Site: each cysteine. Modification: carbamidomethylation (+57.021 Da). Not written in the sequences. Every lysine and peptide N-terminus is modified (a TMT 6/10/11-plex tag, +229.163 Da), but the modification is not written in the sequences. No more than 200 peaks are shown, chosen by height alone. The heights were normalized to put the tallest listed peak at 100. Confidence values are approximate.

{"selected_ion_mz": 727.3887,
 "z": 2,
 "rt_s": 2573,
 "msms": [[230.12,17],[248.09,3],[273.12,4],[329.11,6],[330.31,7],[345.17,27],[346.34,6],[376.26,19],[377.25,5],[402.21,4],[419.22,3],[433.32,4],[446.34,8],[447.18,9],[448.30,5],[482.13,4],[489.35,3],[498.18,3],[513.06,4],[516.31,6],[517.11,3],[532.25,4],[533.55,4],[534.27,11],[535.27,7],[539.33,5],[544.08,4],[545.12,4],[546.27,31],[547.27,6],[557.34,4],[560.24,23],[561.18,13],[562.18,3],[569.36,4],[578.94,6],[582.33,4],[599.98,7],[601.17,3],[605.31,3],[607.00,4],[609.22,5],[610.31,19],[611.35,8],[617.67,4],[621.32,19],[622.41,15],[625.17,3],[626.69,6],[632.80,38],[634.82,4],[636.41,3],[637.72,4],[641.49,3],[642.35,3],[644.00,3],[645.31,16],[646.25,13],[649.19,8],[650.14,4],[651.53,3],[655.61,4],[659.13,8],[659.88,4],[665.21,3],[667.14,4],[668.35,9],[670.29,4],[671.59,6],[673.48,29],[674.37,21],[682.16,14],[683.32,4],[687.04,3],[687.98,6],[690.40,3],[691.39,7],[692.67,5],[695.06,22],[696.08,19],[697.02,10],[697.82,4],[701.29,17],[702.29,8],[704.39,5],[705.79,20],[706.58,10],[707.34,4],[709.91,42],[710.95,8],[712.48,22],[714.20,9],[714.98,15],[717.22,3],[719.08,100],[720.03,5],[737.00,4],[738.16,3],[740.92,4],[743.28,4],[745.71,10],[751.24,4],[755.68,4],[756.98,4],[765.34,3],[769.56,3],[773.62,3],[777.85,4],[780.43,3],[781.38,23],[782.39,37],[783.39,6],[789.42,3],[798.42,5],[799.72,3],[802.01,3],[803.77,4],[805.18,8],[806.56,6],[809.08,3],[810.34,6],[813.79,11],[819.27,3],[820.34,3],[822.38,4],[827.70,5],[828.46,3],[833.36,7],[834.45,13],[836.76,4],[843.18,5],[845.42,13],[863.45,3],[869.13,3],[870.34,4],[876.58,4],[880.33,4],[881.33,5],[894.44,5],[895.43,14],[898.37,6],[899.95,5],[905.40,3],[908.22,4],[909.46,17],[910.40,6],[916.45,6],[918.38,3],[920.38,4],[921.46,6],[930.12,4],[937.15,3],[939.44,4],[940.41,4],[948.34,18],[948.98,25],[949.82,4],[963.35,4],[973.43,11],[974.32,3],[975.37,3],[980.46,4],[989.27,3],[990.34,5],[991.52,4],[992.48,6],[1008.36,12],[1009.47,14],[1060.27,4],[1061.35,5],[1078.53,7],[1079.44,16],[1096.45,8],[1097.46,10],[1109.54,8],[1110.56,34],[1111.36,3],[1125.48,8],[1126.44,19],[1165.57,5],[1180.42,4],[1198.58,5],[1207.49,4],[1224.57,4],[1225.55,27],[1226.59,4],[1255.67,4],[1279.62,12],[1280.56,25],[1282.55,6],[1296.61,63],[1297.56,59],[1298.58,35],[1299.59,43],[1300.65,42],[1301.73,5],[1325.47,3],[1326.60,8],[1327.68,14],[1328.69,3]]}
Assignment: DTNICSSAK [very strong]
Molecular formula: C54[13C]8H106N14[15N]2O21S
Theoretical neutral mass: 1452.7648 Da
Error: -1.4 ppm
Bonds covered: 8 of 8
Protein match: Biorientation of chromosomes in cell division protein 1-like 1 (Bod1l, E9Q6J5)
Position in protein: 1916-1924
Species: Mus musculus
Observed mass: 1452.763 Da
Order not shown by the fragments: none
Ion assignments: b(1) 345.17 | y(1) 376.26 | y(1) 13C 377.25 | y(2) 447.18 | y(3)-H2O 516.31 | a(3) 532.25 | y(3) 534.27 | y(8)-H2O++ 546.27 | b(3) 560.24 | y(4) 621.32 | a(4) 645.31 | b(4) 673.48 | y(5) 781.38 | b(5) 833.36 | y(6) 894.44 | b(6) 920.38 | y(7) 1008.36 | b(8) 1078.53 | y(8) 1109.54

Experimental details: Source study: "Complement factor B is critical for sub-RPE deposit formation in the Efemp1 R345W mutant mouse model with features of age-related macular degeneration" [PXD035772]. The sample under study is from Mus musculus. The study tests whether alternative complement pathway factor B (Cfb) is needed for sub-RPE deposit formation in Efemp1 R345W knock-in mice, a model with features of age-related macular degeneration. Eye proteomes from aged mice of different genotypes were compared by TMT11 multiplexed quantitative proteomics. All runs are fractions of one pooled labelled sample. Protease used: trypsin. MS/MS on Orbitrap Fusion Lumos, fragmentation by CID. Low-resolution MS/MS; allow 0.5 m/z on fragment masses.